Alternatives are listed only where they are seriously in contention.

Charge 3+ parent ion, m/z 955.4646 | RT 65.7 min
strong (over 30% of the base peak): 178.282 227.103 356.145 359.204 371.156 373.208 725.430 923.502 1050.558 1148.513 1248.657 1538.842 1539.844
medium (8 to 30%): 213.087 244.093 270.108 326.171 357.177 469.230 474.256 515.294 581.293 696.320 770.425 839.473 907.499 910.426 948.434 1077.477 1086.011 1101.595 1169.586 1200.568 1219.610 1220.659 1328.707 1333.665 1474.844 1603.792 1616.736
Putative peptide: (pyro)-QLLQDLGREPTPEEIAEEMDLTPEK (uncertain)
Neutral mass: 2863.372 Da
Annotation:
m/z 373.208: y(3)
m/z 474.256: y(4)
m/z 581.293: b(5)
m/z 907.499: b(8)
m/z 1086.011: y(19)++

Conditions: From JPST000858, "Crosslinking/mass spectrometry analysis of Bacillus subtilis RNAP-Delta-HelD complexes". Conditions of this sample: organism: Bacillus subtilis; material: purified RNA polymerase complex; genotype: RNAP from helD and rpoE (delta) deletion strain; treatment: none (RNAP alone); extract: SEC-enriched crosslinked peptides; fraction: SEC fraction 5. Enzymatic digestion was performed using trypsin. Data were collected on Orbitrap Fusion Lumos.